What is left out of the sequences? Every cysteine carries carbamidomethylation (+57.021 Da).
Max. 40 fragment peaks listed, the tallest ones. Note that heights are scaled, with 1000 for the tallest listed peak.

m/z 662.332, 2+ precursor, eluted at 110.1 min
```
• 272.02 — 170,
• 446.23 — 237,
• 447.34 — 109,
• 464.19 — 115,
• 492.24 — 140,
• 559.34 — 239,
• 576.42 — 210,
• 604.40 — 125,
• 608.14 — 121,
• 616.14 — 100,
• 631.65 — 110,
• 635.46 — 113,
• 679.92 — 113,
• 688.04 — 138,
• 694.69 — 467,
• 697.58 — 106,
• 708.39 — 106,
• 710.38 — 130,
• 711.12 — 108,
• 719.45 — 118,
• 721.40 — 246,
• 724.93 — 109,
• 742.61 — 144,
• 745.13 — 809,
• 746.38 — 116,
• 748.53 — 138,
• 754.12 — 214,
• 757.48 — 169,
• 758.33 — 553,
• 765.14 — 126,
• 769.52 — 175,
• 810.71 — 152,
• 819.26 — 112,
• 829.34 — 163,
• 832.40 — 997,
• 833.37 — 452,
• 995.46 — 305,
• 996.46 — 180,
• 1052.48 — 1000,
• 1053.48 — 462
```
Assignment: DGVGYSWIDALK
Estimated confidence: confident
Share of listed intensity explained: 48% | Bond coverage: 6 of 11 | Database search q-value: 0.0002 | Protein match: Probable asparagine synthetase [glutamine-hydrolyzing] (asn1, P78753) | Species: Schizosaccharomyces pombe | Observed mass: 1322.649 Da
Assignments:
1052.48,y9
832.40,y7
1053.48,y9 isotope
833.37,y7 isotope
995.46,y8
559.34,y5
446.23,y4
576.42,y10++
996.46,y8 isotope
272.02,b3
492.24,b5
765.14,b7
464.19,a5

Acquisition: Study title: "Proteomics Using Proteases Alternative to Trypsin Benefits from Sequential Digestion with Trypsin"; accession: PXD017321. The sample derives from Schizosaccharomyces pombe OY26. Sample details: strain: oy26; material: whole cell lysate; extract: in-gel digest with AspN. The enzyme used for digestion was Asp-N. Precursors were fragmented using CID; instrument: LTQ Orbitrap Elite. Fragment m/z values are accurate only to about 0.5.